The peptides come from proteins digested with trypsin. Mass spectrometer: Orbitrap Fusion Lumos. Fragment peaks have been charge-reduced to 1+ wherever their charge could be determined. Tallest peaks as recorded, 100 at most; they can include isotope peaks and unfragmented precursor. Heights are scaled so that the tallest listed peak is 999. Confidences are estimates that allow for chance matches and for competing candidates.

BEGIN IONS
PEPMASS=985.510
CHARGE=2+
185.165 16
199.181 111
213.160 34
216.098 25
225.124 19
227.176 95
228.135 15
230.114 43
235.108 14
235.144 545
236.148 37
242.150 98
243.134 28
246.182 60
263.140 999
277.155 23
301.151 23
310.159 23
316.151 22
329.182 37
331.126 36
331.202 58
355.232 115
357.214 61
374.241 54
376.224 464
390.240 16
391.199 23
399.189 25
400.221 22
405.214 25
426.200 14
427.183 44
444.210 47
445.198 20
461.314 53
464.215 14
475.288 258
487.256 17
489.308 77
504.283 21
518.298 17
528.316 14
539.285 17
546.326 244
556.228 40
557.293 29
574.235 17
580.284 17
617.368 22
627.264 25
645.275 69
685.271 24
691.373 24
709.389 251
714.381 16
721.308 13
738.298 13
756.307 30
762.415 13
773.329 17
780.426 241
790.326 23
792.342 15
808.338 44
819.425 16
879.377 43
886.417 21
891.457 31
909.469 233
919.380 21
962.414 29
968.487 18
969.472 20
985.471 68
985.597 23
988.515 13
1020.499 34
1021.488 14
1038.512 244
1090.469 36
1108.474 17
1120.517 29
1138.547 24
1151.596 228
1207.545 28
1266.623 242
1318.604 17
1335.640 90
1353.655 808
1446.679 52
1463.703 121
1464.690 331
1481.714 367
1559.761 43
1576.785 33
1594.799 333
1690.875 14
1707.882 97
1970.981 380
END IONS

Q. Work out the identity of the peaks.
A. 263.140 (b2), 1353.655 (y12), 235.144 (a2), 376.224 (b3), 1481.714 (y13), 1594.799 (y14), 1464.690 (y13-NH3), 475.288 (y4), 709.389 (y6), 1038.512 (y9), 546.326 (y5), 1266.623 (y11), 780.426 (y7), 909.469 (y8), 1151.596 (y10), 1463.703 (y13-H2O), 355.232 (internal-ILQ), 199.181 (internal-IL-CO), 242.150 (internal-LQ), 1707.882 (y15), 227.176 (internal-IL), 1335.640 (y12-H2O), 489.308 (b4), 357.214 (y3-NH3), 246.182 (y2), 374.241 (y3), 461.314 (a4), 444.210 (internal-LQSD), 230.114 (internal-TQ), 236.148 (a2 13C), 329.182 (internal-LQS), 331.126 (internal-QSD), 213.160 (internal-VI), 1020.499 (y9-H2O), 1576.785 (y14-H2O), 891.457 (y8-H2O), 243.134 (internal-LE), 216.098 (internal-QS), 691.373 (y6-H2O), 301.151 (internal-ATQ), 316.151 (internal-SDL), 617.368 (b5), 400.221 (internal-ATQV), 225.124 (internal-LE-H2O), 185.165 (internal-VI-CO), 819.425 (b7), 228.135 (internal-QV), 528.316 (y5-H2O), 235.108 (internal-AY), 464.215 (internal-YATQ), 1021.488 (y9-NH3), 762.415 (y7-H2O)

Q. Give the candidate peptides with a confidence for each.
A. {"YVILQSDLEEAYATQVK": "very strong"}